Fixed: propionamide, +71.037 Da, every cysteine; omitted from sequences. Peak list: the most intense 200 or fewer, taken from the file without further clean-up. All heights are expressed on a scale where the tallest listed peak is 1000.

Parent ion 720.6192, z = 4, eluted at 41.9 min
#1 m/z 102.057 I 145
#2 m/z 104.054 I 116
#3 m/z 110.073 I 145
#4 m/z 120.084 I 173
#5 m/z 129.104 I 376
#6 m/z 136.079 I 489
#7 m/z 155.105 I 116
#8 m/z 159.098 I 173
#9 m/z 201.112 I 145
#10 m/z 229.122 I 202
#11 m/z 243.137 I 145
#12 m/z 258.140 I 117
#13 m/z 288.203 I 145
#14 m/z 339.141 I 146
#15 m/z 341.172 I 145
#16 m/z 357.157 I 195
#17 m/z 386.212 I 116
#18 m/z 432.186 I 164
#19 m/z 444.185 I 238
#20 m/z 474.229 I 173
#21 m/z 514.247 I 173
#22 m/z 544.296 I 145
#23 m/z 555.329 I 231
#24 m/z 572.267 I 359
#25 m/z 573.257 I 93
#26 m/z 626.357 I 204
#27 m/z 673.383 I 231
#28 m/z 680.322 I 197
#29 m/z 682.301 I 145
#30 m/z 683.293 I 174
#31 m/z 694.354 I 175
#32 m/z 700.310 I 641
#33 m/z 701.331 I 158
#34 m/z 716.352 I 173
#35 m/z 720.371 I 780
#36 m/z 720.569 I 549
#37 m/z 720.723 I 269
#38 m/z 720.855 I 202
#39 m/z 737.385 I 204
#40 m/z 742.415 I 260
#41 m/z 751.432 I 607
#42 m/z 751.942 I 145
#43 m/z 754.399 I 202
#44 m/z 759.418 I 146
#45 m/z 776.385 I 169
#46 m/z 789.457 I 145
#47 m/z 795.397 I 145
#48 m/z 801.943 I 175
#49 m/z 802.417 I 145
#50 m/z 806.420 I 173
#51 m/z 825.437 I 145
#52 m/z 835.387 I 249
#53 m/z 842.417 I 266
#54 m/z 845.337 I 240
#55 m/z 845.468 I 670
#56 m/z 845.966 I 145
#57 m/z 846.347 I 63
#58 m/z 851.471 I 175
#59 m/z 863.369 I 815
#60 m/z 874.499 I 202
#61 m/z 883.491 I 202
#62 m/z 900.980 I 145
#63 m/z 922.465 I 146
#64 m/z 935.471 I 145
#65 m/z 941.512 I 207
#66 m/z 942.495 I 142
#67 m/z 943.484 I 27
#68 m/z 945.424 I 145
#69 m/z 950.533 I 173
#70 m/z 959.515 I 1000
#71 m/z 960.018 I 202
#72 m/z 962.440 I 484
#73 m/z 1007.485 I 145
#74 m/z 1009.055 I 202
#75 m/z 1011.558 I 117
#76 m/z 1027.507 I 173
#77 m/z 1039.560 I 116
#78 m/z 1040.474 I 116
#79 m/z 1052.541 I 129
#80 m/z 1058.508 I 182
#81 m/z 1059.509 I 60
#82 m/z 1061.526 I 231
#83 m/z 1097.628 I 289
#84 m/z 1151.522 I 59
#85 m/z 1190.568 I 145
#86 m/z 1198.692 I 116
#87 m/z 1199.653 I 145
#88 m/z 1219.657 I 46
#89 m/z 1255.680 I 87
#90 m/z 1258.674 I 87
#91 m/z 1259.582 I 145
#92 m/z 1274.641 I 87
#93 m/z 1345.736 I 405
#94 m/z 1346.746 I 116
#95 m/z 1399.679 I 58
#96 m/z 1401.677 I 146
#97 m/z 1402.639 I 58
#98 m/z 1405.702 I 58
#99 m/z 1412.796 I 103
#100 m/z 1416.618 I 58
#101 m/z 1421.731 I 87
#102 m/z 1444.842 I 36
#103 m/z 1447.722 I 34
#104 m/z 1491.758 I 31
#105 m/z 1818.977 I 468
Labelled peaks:
y(18)++ 959.515
b(8)+ 863.369
y(16)++ 845.468
b(7)+ 700.310
y(14)++ 751.432
immonium Y 136.079
b(9)+ 962.440
y(17)+ 1818.977
y(12)+ 1345.736
y(1)-H2O+ 129.104
y(10)+ 1097.628
y(14)-H2O++ 742.415
b(4)+ 444.185
y(5)+ 555.329
y(12)++ 673.383
b(10)+ 1061.526
y(6)+ 626.357
y(8)+ 883.491
y(18)++ 13C 960.018
y(19)++ 1009.055
y(15)++ 801.943
b(7)-NH3+ 683.293
immonium F 120.084
y(18)-H2O++ 950.533
prec-NH3++++ 716.352
immonium E 102.057
immonium H 110.073
internal IE 243.137
b(7)-H2O+ 682.301
y(16)++ 13C 845.966
y(17)-H2O++ 900.980
b(9)-NH3+ 945.424
b(11)+ 1190.568
b(12)-H2O+ 1259.582
y(11)+ 1198.692
y(12)+ 13C 1346.746
y(13)+ 1444.842
Likeliest peptide: WGEAGAQYVVESTGVFTTIEKASAHLK
Confidence: 0.99
Mods: none | Elemental formula: C130H199N33O41 | Calculated mass: 2878.4501 Da | Precursor mass error: -0.8 ppm | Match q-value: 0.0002 | Neutral mass: 2878.448 Da | Order taken from the database: W1-A4, G5-Q7, T18-I19, E20-K21, S23-K27

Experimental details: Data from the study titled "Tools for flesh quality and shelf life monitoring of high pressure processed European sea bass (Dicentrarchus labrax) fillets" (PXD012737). The analysed material came from Dicentrarchus labrax. The study tests how high pressure processing (600 MPa, 25 °C, 5 min) affects the quality and shelf life of European sea bass fillets stored at 2 °C, compared with unprocessed control fillets. Label-free SWATH-MS proteomics was run on pooled myofibrillar and sarcoplasmic protein extracts from control and processed fillets after short-term and long-term storage. Experimental condition: run type: pooled QC. Digested with trypsin. Acquisition instrument: TripleTOF 5600.